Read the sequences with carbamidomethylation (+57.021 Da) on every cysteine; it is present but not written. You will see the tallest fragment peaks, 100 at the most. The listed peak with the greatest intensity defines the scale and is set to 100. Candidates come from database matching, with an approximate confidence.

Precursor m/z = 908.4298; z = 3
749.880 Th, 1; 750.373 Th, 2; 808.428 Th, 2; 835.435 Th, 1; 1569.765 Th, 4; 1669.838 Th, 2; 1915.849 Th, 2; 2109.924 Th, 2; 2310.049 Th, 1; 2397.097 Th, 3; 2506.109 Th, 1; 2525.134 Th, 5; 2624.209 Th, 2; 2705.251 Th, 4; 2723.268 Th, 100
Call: VVQSSLGHPQGAAEHAVDGNSNSNYGK
Conf.: 0.90
Elemental formula: C113H175N37O42; Mass error: -0.7 ppm; Intensity explained: 92%; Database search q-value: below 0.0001; Source protein: Uncharacterized protein LOC113041681 isoform X1 (LOC113041681, A0A6P6J6Z2); Measured neutral mass: 2722.268 Da; Residues the ladder does not order: S5-L6, G7-H8, P9-H15, V17-K27
Marked peaks:
m/z 749.880: b15(2+)
m/z 808.428: b8
m/z 1569.765: b16
m/z 1915.849: y19
m/z 2109.924: y21
m/z 2310.049: y23
m/z 2397.097: y24
m/z 2525.134: y25
m/z 2624.209: y26
m/z 2723.268: precursor

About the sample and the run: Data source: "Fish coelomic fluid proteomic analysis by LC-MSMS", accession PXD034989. Digest: trypsin. Instrument: timsTOF Pro.